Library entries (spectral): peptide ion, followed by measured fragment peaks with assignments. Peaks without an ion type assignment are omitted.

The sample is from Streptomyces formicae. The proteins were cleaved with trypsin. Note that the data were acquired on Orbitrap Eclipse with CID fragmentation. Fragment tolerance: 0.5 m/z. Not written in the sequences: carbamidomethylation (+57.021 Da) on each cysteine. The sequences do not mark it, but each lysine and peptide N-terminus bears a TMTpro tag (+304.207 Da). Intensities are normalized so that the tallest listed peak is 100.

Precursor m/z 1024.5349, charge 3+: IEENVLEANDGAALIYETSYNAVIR
1215.6=100.0% (y10);1216.6=90.9% (y10 M+1);929.5=87.0% (b15^2+);815.9=77.6% (b13^2+);872.5=74.4% (b14^2+);735.5=59.6% (y6);1393.2=52.1% (b23^2+);780.4=46.3% (b12^2+);923.5=41.6% (y8);1052.6=35.6% (y9)
572.4=34.0% (y5);1328.7=33.7% (y11);736.5=32.9% (y6 M+1);822.4=32.4% (y7);1329.7=31.3% (y11 M+1);1343.2=30.0% (b22^2+);1131.6=29.7% (b7);1202.7=24.7% (b8);889.5=22.8% (b5);924.5=19.5% (y8 M+1)
1160.1=18.4% (b19-H2O^2+);1002.6=16.9% (b6);1442.8=15.7% (y12 M+1);1053.5=15.1% (y9 M+1);1198.6=14.7% (y22^2+ or y10-NH3);1441.7=14.0% (y12);1132.6=13.9% (b7 M+1);458.3=13.4% (y4);1203.7=13.0% (b8 M+1);1630.9=13.0% (b13)
1743.9=13.0% (b14);1857.0=12.9% (b15);1197.6=12.7% (y10-H2O);1745.0=11.9% (b14 M+1);387.3=11.7% (y3);1631.8=11.5% (b13 M+1);1125.6=10.9% (b18^2+);573.3=10.1% (y5 M+1);890.4=8.3% (b5 M+1);1449.2=8.3% (b24^2+)
1316.7=7.5% (b9);1559.9=6.6% (b12);1431.7=6.0% (b10);1034.6=5.9% (y9-H2O);863.4=5.7% (b14-H2O^2+)
Est. probability: 99%

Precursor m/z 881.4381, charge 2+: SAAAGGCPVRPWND
814.9=100.0% (b13^2+);1157.5=58.1% (y10);1228.6=53.6% (y11);616.4=51.6% (b10^2+);1231.7=44.6% (b10);1370.7=40.8% (y13);534.4=38.1% (b3);872.4=37.6% (precursor-H2O^2+);1299.6=35.4% (y12);1214.7=33.9% (b10-NH3)
605.4=31.3% (b4);1075.6=26.7% (b9);851.4=24.7% (a7);531.3=23.6% (y4);687.3=22.8% (y5);463.3=20.1% (b2);392.3=19.4% (b1);1100.5=16.7% (y9);719.4=13.5% (b6);1043.5=12.8% (y8)
662.4=12.5% (b5);758.2=11.2% (b12^2+);1232.7=8.8% (b10 M+1);1229.6=8.7% (y11 M+1);1158.6=8.6% (y10 M+1);1300.6=8.4% (y12 M+1);670.3=8.3% (y5-NH3);768.4=7.8% (y6-H2O);1371.6=7.1% (y13 M+1);1076.5=6.9% (b9 M+1)
514.3=5.9% (y4-NH3);506.3=4.5% (a3);1047.6=4.2% (a9);1215.7=4.1% (b10-NH3 M+1)
Est. probability: 99%

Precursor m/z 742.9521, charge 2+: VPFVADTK
1081.6=100.0% (y7);404.2=46.3% (b1);552.4=22.5% (y2);376.4=14.7% (a1);933.6=14.3% (b6);648.4=5.8% (b3);733.9=5.5% (precursor-H2O^2+);837.5=5.4% (y5);667.4=4.8% (y3);451.3=4.7% (y1)
934.5=3.1% (b6 M+1);541.4=3.1% (y7^2+);1063.7=2.6% (y7-H2O);818.5=2.1% (b5)
Est. probability: 95%

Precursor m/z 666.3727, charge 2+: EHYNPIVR
898.5=100.0% (y7);657.3=75.4% (precursor-H2O^2+);434.3=69.0% (b1);1157.6=57.3% (b7);848.5=48.4% (b4);424.7=34.8% (b4^2+);529.8=34.0% (b6^2+);761.5=31.5% (y6);484.4=27.9% (y4);571.4=24.3% (b2)
598.3=18.1% (y5);1158.7=14.7% (b7 M+1);1058.6=13.9% (b6);406.3=10.5% (a1);543.3=7.0% (a2)
Est. probability: 99%

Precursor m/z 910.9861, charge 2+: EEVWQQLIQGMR
1159.6=100.0% (y9);1387.7=69.3% (y11);662.3=66.4% (b3);1330.7=47.6% (b8);1258.7=44.5% (y10);848.5=38.0% (b4);976.5=36.1% (b5);563.3=33.2% (b2);1217.7=33.1% (b7);845.5=28.4% (y7)
717.4=27.7% (y6);1104.6=27.7% (b6);973.5=25.8% (y8);634.4=23.1% (a3);434.2=21.6% (b1);901.8=21.3% (precursor-H2O^2+);1160.6=16.9% (y9 M+1);1646.9=15.6% (b11);1458.8=14.3% (b9);491.2=13.9% (y4)
1647.8=13.3% (b11 M+1);1388.7=11.7% (y11 M+1);1331.7=10.8% (b8 M+1);604.3=10.0% (y5);535.4=8.8% (a2);474.2=7.3% (y4-NH3);849.5=6.5% (b4 M+1);359.2=6.4% (y6^2+)
Est. probability: 99%